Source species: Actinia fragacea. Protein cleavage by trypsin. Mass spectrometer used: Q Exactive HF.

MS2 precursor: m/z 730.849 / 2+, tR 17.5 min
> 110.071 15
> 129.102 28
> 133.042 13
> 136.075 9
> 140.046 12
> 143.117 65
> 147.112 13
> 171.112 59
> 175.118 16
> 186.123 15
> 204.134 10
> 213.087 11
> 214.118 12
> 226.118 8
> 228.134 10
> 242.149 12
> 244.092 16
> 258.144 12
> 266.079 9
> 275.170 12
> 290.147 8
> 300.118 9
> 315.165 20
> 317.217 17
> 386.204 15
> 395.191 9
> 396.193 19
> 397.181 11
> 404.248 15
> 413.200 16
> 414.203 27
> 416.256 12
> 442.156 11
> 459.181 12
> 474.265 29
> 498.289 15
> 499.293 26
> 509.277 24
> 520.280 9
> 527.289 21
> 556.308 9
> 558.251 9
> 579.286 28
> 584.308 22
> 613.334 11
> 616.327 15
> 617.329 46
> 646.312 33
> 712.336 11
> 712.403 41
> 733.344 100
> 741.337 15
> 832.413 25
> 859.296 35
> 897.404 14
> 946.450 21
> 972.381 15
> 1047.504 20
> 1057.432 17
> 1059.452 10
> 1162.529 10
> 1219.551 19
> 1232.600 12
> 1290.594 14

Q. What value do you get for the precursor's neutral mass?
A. With 1.00728 as the proton mass, (m/z − 1.00728) × 2 = 1459.683 Da.

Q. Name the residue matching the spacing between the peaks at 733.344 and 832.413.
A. gap=99.069; residue=valine (V); residue mass=99.068

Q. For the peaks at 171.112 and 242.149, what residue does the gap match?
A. The gap comes to 71.037. The residue that fits is alanine (A), residue mass 71.037.

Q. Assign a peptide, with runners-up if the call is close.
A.
#1 GIAGDTNVSGDAQQK (99%)

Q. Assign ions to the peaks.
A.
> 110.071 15 [unknown]
> 129.102 28 [y1-H2O]
> 133.042 13 [unknown]
> 136.075 9 [unknown]
> 140.046 12 [unknown]
> 143.117 65 [a2]
> 147.112 13 [y1]
> 171.112 59 [b2]
> 175.118 16 [unknown]
> 186.123 15 [internal NV-CO]
> 204.134 10 [unknown]
> 213.087 11 [unknown]
> 214.118 12 [internal NV]
> 226.118 8 [unknown]
> 228.134 10 [unknown]
> 242.149 12 [b3]
> 244.092 16 [internal AGD]
> 258.144 12 [y2-NH3]
> 266.079 9 [unknown]
> 275.170 12 [y2]
> 290.147 8 [unknown]
> 300.118 9 [unknown]
> 315.165 20 [internal TNV]
> 317.217 17 [unknown]
> 386.204 15 [y3-NH3]
> 395.191 9 [unknown]
> 396.193 19 [unknown]
> 397.181 11 [unknown]
> 404.248 15 [unknown]
> 413.200 16 [unknown]
> 414.203 27 [unknown]
> 416.256 12 [unknown]
> 442.156 11 [unknown]
> 459.181 12 [unknown]
> 474.265 29 [y4]
> 498.289 15 [unknown]
> 499.293 26 [unknown]
> 509.277 24 [unknown]
> 520.280 9 [unknown]
> 527.289 21 [unknown]
> 556.308 9 [unknown]
> 558.251 9 [unknown]
> 579.286 28 [unknown]
> 584.308 22 [unknown]
> 613.334 11 [unknown]
> 616.327 15 [unknown]
> 617.329 46 [unknown]
> 646.312 33 [y6]
> 712.336 11 [unknown]
> 712.403 41 [unknown]
> 733.344 100 [y7]
> 741.337 15 [unknown]
> 832.413 25 [y8]
> 859.296 35 [unknown]
> 897.404 14 [unknown]
> 946.450 21 [y9]
> 972.381 15 [unknown]
> 1047.504 20 [y10]
> 1057.432 17 [unknown]
> 1059.452 10 [unknown]
> 1162.529 10 [y11]
> 1219.551 19 [y12]
> 1232.600 12 [unknown]
> 1290.594 14 [y13]

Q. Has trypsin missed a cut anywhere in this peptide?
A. Count: 0.

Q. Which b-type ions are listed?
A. b2 and b3.

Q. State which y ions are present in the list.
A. y1, y2, y4, y6, y7, y8, y9, y10, y11, y12 and y13.